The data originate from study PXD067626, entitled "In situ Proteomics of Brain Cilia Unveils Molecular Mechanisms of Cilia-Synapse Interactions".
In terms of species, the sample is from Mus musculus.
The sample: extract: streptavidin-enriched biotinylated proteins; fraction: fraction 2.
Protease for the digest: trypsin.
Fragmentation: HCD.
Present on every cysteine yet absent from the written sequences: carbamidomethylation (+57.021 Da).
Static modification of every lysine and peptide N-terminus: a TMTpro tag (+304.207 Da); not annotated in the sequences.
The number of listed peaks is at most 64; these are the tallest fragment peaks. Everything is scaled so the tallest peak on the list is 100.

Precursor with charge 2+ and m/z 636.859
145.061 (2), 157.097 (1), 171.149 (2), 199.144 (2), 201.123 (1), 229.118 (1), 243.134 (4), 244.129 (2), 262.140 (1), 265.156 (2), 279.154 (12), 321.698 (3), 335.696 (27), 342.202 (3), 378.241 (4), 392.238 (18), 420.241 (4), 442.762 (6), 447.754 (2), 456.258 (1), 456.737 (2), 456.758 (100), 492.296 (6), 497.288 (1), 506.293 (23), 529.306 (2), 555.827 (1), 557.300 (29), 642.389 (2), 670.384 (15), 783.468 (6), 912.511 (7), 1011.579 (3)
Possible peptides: {"DHIIEVVGS": "near certain, 99%"}
PTMs: only the fixed ones; Molecular formula: C50[13C]7H94N12[15N]2O18; Calculated monoisotopic mass: 1271.7046 Da; Share of listed intensity explained: 79%; Organism: Mus musculus; Measured neutral mass: 1271.703 Da; Termini: one end was not made by the enzyme
Assigned peaks:
- y2-H2O, 145.061
- VG internal, 157.097
- VV-CO internal, 171.149
- VV internal, 199.144
- EV-CO internal, 201.123
- EV internal, 229.118
- IE internal, 243.134
- y3-H2O, 244.129
- y3, 262.140
- IEV internal, 342.202
- b4 2+, 392.238
- b1, 420.241
- b5-H2O 2+, 447.754
- b5 2+, 456.758
- b6-H2O 2+, 497.288
- b6 2+, 506.293
- a2, 529.306
- b7 2+, 555.827
- b2, 557.300
- a3, 642.389
- b3, 670.384
- b4, 783.468
- b5, 912.511
- b6, 1011.579